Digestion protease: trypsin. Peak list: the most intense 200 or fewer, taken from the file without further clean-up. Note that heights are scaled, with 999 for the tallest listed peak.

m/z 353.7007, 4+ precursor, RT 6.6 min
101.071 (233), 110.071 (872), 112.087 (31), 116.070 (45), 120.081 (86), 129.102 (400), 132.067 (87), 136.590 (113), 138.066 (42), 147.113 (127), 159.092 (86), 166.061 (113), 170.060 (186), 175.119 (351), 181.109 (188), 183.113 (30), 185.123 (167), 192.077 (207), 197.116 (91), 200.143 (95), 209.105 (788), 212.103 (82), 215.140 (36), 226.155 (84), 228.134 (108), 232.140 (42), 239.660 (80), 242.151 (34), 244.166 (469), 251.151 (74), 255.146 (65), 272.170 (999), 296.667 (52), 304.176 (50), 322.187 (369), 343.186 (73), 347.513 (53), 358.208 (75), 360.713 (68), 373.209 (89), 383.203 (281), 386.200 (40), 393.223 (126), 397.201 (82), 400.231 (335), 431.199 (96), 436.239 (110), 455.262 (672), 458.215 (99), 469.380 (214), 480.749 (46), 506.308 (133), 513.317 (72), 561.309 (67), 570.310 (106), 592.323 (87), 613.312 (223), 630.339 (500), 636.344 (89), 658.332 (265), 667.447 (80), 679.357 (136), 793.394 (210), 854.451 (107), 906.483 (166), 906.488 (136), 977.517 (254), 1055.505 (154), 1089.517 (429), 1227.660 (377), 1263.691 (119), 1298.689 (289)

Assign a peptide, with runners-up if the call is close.
IAHLALNSHPNPK
Estimated confidence: confident, 99%
Other candidates: none

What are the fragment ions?
110.071 -> Imm-H, 129.102 -> y1-H2O, 147.113 -> y1, 226.155 -> y2-H2O, 228.134 -> y4²⁺, 244.166 -> y2, 296.667 -> y5²⁺, 304.176 -> b3-H2O, 322.187 -> b3, 358.208 -> y3, 386.200 -> internal ALNS, 393.223 -> internal AHLA, 397.201 -> y7²⁺, 455.262 -> y4, 480.749 -> y9-NH3²⁺, 506.308 -> b5, 592.323 -> y5, 679.357 -> y6, 793.394 -> y7, 906.483 -> y8, 977.517 -> y9, 1227.660 -> y11, 1298.689 -> y12

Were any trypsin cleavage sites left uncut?
No site was missed.

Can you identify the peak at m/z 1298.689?
Ion: y12. m/z: 1298.689. Corresponds to the last 12 residues (AHLALNSHPNPK), charge 1+.

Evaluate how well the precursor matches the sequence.
m/z calculated: 353.7006. Resulting error: +0.4 ppm.